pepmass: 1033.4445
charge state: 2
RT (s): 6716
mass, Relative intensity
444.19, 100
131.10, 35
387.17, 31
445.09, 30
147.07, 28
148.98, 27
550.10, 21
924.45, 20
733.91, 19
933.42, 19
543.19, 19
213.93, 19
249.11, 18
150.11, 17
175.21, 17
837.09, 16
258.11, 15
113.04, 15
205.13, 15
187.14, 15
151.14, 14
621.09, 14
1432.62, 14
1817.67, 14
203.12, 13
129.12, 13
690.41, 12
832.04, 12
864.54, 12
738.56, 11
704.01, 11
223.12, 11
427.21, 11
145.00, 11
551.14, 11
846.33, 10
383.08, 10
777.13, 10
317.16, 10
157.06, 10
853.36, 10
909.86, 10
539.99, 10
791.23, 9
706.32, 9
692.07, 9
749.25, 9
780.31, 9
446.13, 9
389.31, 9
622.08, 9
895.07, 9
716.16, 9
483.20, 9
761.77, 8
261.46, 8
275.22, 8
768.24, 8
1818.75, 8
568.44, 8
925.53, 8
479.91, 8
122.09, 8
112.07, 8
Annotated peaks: 175.21 = y1, 444.19 = y4, 543.19 = y5, 690.41 = y6, 924.45 = y8, 1817.67 = y15, 249.11 = b2, 157.06 = y1-18, 427.21 = y4-17, 780.31 = b6-18, 445.09 = y4 13C, 925.53 = y8 13C, 1818.75 = y15 13C
Top candidate: TM[Oxidation]PC[Carbamidomethyl]EYALC[Carbamidomethyl]SFFVPGDR
How sure: 99%
Formula: C90H132N22O28S3 | Precursor error: +0.0 ppm | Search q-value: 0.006 | Protein match: WD repeat-containing protein 3 (Wdr3, Q8BHB4) | Position in protein: 450-466 | Precursor neutral mass: 2064.874 Da | Residues the ladder does not order: T1-M2, P3-C9, S10-F11, P14-D16

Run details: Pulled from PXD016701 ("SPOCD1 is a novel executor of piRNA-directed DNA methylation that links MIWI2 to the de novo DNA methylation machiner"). Biological source: Mus musculus. Sample conditions: material: foetal testis; time: embryonic day 16.5; genotype: wild type; treatment: benzonase; extract: anti-HA immunoprecipitation. Enzyme used for proteolysis: trypsin. Measured on Orbitrap Fusion Lumos (HCD). Fragment m/z values are accurate only to about 0.5.